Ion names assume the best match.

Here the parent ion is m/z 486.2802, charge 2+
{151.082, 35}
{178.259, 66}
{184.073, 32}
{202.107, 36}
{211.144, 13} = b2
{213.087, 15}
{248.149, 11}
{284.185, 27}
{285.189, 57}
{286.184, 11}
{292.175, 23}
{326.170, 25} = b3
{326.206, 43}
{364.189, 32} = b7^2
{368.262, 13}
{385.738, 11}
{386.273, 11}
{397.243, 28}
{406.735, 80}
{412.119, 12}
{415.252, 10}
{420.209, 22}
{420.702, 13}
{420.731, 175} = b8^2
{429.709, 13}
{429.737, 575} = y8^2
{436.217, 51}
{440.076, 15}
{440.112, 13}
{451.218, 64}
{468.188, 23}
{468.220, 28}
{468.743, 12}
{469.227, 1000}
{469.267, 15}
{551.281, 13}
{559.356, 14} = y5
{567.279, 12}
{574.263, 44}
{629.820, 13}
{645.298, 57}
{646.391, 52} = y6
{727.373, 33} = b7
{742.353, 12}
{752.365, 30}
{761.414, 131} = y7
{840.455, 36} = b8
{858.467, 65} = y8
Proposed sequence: LPDSSRALL
Confidence in the match: 99%
Formula: C42H74N12O14
Monoisotopic mass: 970.5447 Da
Bonds covered: 6 of 8
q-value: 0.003
Protein match: Proteinase-activated receptor 4 (F2RL3, Q96RI0)
Position in protein: 63-71
Residues whose order the peaks leave open: S5-A7

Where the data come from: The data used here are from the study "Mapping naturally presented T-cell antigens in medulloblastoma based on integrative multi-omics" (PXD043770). This sample is of Homo sapiens origin. Conditions of this sample: material: brain tumor tissue; clinical group: medulloblastoma; extract: HLA class I immunoprecipitation (W6/32). The peptides under study were measured in the absence of a protease digestion step. Instrument used: Orbitrap Fusion Lumos. Fragmentation used: CID.